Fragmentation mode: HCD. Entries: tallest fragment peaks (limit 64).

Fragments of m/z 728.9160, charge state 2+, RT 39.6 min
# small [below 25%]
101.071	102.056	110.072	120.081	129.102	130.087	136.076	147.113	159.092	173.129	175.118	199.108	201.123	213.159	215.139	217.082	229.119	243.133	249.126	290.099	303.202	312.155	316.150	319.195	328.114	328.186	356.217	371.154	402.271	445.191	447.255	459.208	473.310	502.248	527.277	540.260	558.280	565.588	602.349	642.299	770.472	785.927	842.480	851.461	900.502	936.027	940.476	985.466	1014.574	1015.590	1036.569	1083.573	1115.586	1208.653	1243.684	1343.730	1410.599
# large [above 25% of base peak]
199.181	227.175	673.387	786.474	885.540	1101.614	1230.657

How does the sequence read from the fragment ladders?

For the precursor at m/z 728.9160 in charge state 2+, the neutral mass is 1455.817 Da.

Start at 19.018 (water plus a proton) and follow the y series from the C-terminus:
y1 147.113: +128.095 = K
y? 303.202: +156.089 = perhaps R, or G + V (order unknown)
y? 402.271: +99.069 = V
y? 473.310: +71.039 = A
y? 602.349: +129.039 = E
y? 673.387: +71.038 = A
y? 786.474: +113.087 = L/I
y? 885.540: +99.066 = V
y? 1014.574: +129.034 = E
y? 1101.614: +87.040 = S
y? 1230.657: +129.043 = E
y? 1343.730: +113.073 = L/I
Last y -> MH+ (whole peptide): 113.09 = L/I

b ions in order from the N-terminus, measured from a proton (1.007):
b2 227.175: +226.168 = maybe L/I + L/I
b3 356.217: +129.042 = E

So far the sequence reads LLESEVLAEAV{156.089}K, with masses in place of the unread parts. L = Leu or Ile.

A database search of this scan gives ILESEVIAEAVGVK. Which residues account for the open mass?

156.089 = GV (calculated 156.090)
Calculated mass 1455.818 Da; observed 1455.817 Da.

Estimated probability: 99%
Marked peaks:
a2 199.181
b2 227.175
y8 786.474
y12 1230.657
y7 673.387
y9 885.540
y11 1101.614
y1-H2O 129.102
internal EV-CO 201.123
internal LE 243.133
y1 147.113
y3 303.202
y5 473.310
y4 402.271
y6 602.349
internal LE-CO 215.139
internal SEV 316.150
y10 1014.574
b3 356.217
imm. E 102.056
y13 1343.730
internal LESE 459.208
internal EV 229.119
internal ESEV 445.191
internal ES 217.082
y1-NH3 130.087
internal VI 213.159